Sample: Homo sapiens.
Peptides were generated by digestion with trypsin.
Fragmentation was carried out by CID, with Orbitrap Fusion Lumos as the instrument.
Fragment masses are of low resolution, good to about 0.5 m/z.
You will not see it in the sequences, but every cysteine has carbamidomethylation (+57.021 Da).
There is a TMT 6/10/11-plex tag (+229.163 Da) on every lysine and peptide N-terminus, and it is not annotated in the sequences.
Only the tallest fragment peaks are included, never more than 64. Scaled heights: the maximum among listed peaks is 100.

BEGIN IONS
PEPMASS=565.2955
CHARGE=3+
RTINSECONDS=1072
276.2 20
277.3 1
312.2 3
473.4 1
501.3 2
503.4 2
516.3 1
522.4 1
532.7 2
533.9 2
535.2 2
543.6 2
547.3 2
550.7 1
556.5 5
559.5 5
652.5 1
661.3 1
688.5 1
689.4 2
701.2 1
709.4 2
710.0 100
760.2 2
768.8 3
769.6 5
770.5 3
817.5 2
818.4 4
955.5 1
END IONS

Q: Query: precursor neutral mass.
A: 1692.865 Da, found by subtracting 1.00728 from the m/z and multiplying the difference by 3.

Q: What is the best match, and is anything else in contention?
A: ENSEQEKDTR (98%)

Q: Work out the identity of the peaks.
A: y2 (276.2); y6(2+) (503.4); b4 (689.4); b8(2+) (710.0); b5 (817.5)

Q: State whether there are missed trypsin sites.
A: Yes; the enzyme missed 1, after K7.